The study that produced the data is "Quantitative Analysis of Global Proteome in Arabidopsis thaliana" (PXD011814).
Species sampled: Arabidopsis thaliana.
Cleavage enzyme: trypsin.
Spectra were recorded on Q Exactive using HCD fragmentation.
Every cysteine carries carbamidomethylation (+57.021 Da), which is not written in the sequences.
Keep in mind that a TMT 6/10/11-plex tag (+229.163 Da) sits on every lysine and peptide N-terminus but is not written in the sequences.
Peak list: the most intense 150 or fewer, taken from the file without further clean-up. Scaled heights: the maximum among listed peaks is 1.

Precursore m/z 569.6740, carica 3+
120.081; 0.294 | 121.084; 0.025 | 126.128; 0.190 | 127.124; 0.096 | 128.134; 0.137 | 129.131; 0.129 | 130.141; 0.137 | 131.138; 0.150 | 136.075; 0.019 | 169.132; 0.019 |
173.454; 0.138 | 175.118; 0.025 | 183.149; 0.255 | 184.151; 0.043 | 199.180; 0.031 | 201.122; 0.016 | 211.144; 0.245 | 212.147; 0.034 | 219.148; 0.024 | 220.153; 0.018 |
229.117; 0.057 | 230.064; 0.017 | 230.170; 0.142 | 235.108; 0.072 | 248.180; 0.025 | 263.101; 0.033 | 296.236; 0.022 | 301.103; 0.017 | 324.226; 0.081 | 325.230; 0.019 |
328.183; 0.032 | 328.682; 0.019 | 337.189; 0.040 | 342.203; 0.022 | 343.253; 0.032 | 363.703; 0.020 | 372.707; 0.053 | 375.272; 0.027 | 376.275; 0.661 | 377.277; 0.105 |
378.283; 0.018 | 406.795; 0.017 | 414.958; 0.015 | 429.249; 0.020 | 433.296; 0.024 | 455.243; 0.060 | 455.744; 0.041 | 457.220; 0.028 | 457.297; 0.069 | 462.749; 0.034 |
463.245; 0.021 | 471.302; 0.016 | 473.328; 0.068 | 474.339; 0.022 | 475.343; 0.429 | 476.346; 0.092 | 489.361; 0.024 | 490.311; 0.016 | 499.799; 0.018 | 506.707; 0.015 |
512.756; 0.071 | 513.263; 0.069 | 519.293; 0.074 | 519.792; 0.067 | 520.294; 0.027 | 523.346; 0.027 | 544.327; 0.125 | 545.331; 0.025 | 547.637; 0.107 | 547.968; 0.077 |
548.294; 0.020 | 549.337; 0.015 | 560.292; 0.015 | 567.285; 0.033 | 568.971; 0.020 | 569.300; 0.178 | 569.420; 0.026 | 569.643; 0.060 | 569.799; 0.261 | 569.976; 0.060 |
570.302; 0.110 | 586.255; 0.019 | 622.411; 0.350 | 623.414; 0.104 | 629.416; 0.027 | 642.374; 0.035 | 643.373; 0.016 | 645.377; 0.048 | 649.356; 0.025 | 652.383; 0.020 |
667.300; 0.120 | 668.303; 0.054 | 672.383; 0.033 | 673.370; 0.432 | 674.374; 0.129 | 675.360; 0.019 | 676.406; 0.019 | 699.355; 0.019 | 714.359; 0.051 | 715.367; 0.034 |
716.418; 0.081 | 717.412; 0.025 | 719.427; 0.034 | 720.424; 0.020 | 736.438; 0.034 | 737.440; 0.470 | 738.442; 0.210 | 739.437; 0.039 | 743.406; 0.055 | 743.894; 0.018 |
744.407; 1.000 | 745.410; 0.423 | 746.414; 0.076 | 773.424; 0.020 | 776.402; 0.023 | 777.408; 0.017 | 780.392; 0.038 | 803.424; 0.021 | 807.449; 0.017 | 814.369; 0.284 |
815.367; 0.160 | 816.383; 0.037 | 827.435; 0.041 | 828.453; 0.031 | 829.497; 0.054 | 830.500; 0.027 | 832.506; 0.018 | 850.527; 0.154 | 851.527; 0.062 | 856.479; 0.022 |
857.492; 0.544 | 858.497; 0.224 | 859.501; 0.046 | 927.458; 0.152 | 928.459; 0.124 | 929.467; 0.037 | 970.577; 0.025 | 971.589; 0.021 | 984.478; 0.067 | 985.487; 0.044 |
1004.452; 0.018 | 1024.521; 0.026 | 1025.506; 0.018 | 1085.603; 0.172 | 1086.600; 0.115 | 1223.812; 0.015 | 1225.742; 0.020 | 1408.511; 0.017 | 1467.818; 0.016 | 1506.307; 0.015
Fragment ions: y1 376.275, y2 475.343, y3 622.411, y4 737.440, y5 850.527, b1 343.253, b2 457.297, b3 544.327, b4 673.370, b5 744.407, b6 857.492, b7 970.577, b8 1085.603, y4-H2O 719.427, y5-H2O 832.506, a4 645.377, a5 716.418, a6 829.497, internal-ID-CO 201.122, internal-ID 229.117, internal-DF-CO 235.108, internal-DF 263.101, internal-IID 342.203, immonium F 120.081, intact tag 230.170, reporter 126.128, reporter 127.124, reporter 128.134, reporter 129.131, reporter 130.141, reporter 131.138, immonium F 13C 121.084, y1 13C 377.277, y1 13C2 378.283, y2 13C 476.346, b3 13C 545.331, y3 13C 623.414, b4 13C 674.374, y4 13C 738.442, b5 13C 745.410, b5 13C2 746.414, a6 13C 830.500, y5 13C 851.527, b6 13C 858.497, b6 13C2 859.501, b8 13C 1086.600
Possible identities:
1) LNSEAIIDFVK [very high]
Calculated mass: 1706.0020 Da; Bonds covered: 10 of 10; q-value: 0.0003; Stretches of unproven order: none